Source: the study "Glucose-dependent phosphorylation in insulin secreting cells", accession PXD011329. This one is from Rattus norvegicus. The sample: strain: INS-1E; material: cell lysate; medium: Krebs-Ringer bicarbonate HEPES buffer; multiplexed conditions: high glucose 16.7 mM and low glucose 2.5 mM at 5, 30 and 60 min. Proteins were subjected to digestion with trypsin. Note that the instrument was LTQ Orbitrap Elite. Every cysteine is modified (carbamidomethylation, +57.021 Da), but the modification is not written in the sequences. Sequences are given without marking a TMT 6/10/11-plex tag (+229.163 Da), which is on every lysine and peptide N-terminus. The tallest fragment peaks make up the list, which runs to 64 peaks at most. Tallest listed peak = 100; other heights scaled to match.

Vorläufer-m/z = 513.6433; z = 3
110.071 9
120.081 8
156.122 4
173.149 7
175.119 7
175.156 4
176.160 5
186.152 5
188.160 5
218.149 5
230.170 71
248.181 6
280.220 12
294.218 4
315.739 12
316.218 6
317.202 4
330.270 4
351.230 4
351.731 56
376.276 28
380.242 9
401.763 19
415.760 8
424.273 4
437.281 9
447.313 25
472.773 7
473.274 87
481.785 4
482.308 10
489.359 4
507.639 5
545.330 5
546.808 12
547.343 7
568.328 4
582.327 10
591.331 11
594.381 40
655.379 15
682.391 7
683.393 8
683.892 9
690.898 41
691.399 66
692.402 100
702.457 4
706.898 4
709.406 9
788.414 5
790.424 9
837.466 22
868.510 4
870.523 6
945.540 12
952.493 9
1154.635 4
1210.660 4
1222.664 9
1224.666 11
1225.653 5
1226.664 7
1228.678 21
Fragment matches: 120.08 imm. F | 230.17 cleaved tag | 294.22 b1^2+ | 351.73 b2^2+ | 376.28 y1 | 380.24 b3^2+ | 415.76 b4^2+ | 447.31 y2 | 473.27 b5^2+ | 507.64 precursor-H2O^3+ | 546.81 b6^2+ | 582.33 b7^2+ | 594.38 y3 | 691.40 y4-H2O | 702.46 b2 | 709.41 y4 | 837.47 y6 | 945.54 b5 | 952.49 y7
Putative IDs:
#1 KDGADFAK (confidence 99%)
Elemental formula: C61[13C]12H118N13[15N]3O19
Calculated mass: 1537.9073 Da
Error: +0.5 ppm
Bond coverage: 7 of 7
Stretches of unproven order: none